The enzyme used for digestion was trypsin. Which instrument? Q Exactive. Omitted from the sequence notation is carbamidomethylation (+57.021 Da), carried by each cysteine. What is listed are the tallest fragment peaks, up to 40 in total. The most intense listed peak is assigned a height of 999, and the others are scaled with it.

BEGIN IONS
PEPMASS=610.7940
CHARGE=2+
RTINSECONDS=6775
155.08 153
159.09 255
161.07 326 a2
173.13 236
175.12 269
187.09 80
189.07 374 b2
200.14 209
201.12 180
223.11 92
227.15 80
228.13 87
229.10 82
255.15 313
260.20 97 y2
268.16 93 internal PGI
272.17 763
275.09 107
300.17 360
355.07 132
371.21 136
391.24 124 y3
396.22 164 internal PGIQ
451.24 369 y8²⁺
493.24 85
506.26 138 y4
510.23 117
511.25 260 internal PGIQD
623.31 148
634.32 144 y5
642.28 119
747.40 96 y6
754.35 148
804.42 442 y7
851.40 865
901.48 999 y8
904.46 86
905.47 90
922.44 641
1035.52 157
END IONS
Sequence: GMMPGIQDMLK, probability 0.99
PTMs: none | Formula: C51H89N13O15S3 | Precursor error: -2.4 ppm | Cleavages seen: 8 of 10